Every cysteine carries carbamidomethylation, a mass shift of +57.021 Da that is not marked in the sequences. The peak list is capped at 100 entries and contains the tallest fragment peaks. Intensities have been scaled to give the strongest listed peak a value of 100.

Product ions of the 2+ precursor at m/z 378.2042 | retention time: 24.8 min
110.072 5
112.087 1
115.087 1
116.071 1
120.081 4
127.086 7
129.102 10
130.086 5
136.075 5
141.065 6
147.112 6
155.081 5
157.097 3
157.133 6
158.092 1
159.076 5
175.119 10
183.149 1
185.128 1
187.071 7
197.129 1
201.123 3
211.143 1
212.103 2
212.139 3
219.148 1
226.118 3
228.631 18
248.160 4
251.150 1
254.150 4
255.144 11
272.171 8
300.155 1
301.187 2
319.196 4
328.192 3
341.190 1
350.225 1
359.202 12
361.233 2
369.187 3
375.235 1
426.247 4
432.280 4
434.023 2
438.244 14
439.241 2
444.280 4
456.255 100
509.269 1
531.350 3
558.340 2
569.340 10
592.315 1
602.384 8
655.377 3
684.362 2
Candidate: ADLPSPR
Confidence: possible
Could also be: ADIPSPR - possible
These differ only by I and L, which have the same mass.
Measured neutral mass: 754.394 Da
Marked peaks for the first candidate: 112.087 -> immonium R-NH3, 158.092 -> y1-NH3+, 159.076 -> a2+, 175.119 -> y1+, 183.149 -> internal LP-CO, 187.071 -> b2+, 211.143 -> internal LP, 228.631 -> y4++, 255.144 -> y2-NH3+, 272.171 -> y2+, 300.155 -> b3+, 341.190 -> y3-H2O+, 359.202 -> y3+, 438.244 -> y4-H2O+, 456.255 -> y4+, 569.340 -> y5+, 684.362 -> y6+

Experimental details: The origin of the sample is Homo sapiens. Enzyme used for proteolysis: trypsin. The method of fragmentation was HCD.